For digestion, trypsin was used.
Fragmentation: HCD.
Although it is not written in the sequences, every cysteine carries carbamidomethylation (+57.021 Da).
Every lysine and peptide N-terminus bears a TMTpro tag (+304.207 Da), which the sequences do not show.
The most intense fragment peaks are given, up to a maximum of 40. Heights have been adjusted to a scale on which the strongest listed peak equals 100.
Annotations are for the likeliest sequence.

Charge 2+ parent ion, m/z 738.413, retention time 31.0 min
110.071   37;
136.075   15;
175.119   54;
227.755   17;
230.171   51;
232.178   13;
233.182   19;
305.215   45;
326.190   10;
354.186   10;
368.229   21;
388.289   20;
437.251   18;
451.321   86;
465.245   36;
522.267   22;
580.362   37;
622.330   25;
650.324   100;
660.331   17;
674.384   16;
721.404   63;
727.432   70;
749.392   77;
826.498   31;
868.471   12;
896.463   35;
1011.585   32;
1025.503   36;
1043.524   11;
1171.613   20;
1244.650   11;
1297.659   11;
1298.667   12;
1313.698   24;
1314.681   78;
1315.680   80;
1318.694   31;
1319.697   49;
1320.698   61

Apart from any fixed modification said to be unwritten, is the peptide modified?
Nope.

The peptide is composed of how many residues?
7 residues.

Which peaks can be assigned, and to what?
[(451.32, "y1 +K"), (580.36, "y2 +E"), (727.43, "y3 +F"), (826.50, "y4 +V"), (1011.59, "y6 +GQ"), (465.25, "b1 +C"), (522.27, "b2 +G"), (650.32, "b3 +Q"), (749.39, "b4 +V"), (896.46, "b5 +F"), (1025.50, "b6 +E"), (437.25, "a1"), (622.33, "a3"), (868.47, "a5"), (305.22, "cleaved tag")]

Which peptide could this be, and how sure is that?
CGQVFEK
Assignment confidence: 99%
Next best: none

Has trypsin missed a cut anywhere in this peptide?
Missed cleavages: none.

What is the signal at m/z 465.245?
Peak m/z 465.245 -> b1: the first residue (C), charge 1+.

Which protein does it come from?
Large ribosomal subunit protein eL20 (RPL18A, Q02543), residues 64 to 70.

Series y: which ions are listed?
y1, y2, y3, y4 and y6.